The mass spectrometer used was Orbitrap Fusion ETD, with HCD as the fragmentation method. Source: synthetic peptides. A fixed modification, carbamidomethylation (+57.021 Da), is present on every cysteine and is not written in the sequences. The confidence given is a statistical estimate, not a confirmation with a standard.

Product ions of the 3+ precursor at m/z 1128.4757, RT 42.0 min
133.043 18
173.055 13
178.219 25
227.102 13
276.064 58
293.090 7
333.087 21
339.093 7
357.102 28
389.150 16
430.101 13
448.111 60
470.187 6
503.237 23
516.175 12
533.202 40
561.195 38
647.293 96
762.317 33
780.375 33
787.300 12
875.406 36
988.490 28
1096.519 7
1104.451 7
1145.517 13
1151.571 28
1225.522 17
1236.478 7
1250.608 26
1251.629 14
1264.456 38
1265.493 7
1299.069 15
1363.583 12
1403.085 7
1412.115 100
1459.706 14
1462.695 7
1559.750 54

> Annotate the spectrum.
immonium C(cam) 133.04 | b2 173.06 | int. PE 227.10 | int. DC 276.06 | b3 333.09 | int. CDL 389.15 | b4-H2O 430.10 | b4 448.11 | y4 503.24 | a5 533.20 | b5 561.20 | y6 647.29 | y7 762.32 | y14 2+ 780.38 | b7 787.30 | y8 875.41 | y9 988.49 | y21 2+ 1145.52 | y10 1151.57 | y22 2+ 1225.52 | y11 1250.61 | y11 iso1 1251.63 | y23 2+ 1299.07 | y24 2+ 1363.58 | y25-H2O 2+ 1403.09 | y25 2+ 1412.12 | y13 1462.70 | y14 1559.75

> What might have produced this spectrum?
1. GDCDLPEFCTGTSSHCPPDVYLLDGSPCAR (0.99)